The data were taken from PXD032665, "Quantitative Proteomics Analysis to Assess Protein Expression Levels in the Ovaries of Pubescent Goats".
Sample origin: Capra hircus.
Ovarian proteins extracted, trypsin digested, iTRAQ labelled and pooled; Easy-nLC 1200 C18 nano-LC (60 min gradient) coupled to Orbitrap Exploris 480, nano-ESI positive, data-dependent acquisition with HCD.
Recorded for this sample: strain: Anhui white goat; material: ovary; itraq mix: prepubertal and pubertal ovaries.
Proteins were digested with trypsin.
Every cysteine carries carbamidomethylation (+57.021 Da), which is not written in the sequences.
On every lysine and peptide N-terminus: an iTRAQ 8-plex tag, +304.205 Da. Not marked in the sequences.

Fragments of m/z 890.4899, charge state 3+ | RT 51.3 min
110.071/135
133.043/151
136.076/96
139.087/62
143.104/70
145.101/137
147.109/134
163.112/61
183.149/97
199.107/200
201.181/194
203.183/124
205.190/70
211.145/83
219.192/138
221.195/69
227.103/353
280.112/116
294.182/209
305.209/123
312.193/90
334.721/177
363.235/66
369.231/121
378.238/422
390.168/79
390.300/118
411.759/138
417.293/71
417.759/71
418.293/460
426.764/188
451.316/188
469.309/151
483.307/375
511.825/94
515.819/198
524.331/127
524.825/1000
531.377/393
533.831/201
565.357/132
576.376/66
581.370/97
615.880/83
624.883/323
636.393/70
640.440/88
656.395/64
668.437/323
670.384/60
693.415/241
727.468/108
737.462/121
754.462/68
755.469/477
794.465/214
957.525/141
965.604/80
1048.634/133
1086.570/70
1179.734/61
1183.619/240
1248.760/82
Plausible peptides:
  IIHSPLTICFPEYTGANK	99%
PTMs: only the fixed ones; Theoretical neutral mass: 2668.4508 Da; Explained intensity: 73%; Bonds covered: 17 of 17; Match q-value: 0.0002; Residues whose order the peaks leave open: none
Labelled peaks: 451.316 [y1], 565.357 [y2], 636.393 [y3], 693.415 [y4], 794.465 [y5], 957.525 [y6], 1086.570 [y7], 1183.619 [y8], 418.293 [b1], 531.377 [b2], 668.437 [b3], 334.721 [b3++], 755.469 [b4], 378.238 [b4++], 426.764 [b5++], 965.604 [b6], 483.307 [b6++], 533.831 [b7++], 1179.734 [b8], 670.384 [b9++], 737.462 [b4-H2O], 369.231 [b4-H2O++], 417.759 [b5-H2O++], 1048.634 [b7-H2O], 524.825 [b7-H2O++], 581.370 [b8-H2O++], 390.300 [a1], 640.440 [a3], 183.149 [internal PL-CO], 199.107 [internal PE-CO], 211.145 [internal PL], 227.103 [internal PE], 294.182 [internal PLT-H2O], 312.193 [internal PLT], 110.071 [imm H], 133.043 [imm C(cam)], 136.076 [imm Y], 305.209 [intact tag]